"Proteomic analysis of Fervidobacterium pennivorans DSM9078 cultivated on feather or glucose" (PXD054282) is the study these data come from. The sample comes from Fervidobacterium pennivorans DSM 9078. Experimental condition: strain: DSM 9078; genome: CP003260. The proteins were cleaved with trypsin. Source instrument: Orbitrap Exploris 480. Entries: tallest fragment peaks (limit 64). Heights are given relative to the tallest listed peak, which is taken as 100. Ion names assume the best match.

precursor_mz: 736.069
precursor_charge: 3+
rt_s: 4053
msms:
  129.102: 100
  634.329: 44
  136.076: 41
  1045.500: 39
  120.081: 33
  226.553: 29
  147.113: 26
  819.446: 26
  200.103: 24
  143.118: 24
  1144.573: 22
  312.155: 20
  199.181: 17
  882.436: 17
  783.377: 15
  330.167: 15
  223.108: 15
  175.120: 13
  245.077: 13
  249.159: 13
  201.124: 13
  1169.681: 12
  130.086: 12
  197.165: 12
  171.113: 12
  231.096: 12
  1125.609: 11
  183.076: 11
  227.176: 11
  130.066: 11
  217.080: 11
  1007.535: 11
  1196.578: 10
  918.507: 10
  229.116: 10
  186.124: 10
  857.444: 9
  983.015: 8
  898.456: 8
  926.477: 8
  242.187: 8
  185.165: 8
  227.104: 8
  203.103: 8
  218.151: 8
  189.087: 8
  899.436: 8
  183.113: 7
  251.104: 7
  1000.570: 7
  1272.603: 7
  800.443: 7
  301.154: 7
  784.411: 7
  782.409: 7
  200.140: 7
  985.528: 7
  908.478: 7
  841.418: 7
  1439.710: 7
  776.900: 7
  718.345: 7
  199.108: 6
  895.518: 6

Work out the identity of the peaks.
175.120: y1 +R | 634.329: y5 | 819.446: y7 +GK | 918.507: y8 +V | 1439.710: y13 | 776.900: y14(2+) +L | 841.418: y15(2+) +E | 926.477: y17(2+) +GI | 983.015: y18(2+) +I | 242.187: b2 +KI | 1125.609: b11 | 1007.535: b19-H2O(2+) | 120.081: imm F | 136.076: imm Y

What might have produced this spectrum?
KIIGIELGADDYVGKPFNTR
Certainty: 99%

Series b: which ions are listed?
b2 and b11.

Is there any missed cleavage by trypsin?
Cleavage was missed after K1, for a total of 1.

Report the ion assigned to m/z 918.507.
That's y8 at m/z 918.507, in other words the last 8 residues (VGKPFNTR), charge 1+.